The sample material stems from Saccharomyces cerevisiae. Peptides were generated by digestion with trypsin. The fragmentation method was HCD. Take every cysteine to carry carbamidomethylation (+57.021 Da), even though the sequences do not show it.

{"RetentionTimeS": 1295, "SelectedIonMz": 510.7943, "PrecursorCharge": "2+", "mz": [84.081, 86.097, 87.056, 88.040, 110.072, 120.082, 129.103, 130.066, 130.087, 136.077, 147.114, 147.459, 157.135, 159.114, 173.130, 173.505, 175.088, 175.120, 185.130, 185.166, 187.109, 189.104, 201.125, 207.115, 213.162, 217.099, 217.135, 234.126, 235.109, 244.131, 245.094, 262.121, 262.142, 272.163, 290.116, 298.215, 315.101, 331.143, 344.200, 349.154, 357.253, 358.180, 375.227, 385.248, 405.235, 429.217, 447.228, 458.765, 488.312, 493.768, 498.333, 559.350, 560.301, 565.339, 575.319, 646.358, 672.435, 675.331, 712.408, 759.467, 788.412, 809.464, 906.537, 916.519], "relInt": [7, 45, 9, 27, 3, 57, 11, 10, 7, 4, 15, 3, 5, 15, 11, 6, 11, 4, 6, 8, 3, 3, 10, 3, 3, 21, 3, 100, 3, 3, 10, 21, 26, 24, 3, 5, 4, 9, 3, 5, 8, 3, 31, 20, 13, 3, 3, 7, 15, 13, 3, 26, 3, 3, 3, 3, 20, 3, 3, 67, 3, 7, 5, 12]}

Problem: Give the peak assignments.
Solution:
m/z 147.114: y1 +K
m/z 262.142: y2 +D
m/z 375.227: y3 +I
m/z 488.312: y4 +I
m/z 559.350: y5 +A
m/z 672.435: y6 +L
m/z 759.467: y7 +S
m/z 906.537: y8 +F
m/z 262.121: b2 +NF
m/z 349.154: b3 +S
m/z 646.358: b6 +LAI
m/z 129.103: y1-H2O
m/z 130.087: y1-NH3
m/z 244.131: y2-H2O
m/z 245.094: b2-NH3
m/z 331.143: b3-H2O
m/z 87.056: a1
m/z 234.126: a2
m/z 157.135: internal LA-CO
m/z 173.130: internal SL-CO
m/z 185.130: internal LA
m/z 201.125: internal SL
m/z 207.115: internal FS-CO
m/z 217.099: internal FS-H2O
m/z 235.109: internal FS
m/z 272.163: internal SLA
m/z 298.215: internal LAI
m/z 385.248: internal SLAI
m/z 84.081: immonium K-NH3
m/z 86.097: immonium L/I
m/z 88.040: immonium D
m/z 120.082: immonium F

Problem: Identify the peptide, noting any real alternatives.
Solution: NFSLAIIDK (99%)

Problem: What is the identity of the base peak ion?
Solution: Ion: a2. m/z: 234.126. Corresponds to the first 2 residues (NF), charge 1+, minus CO.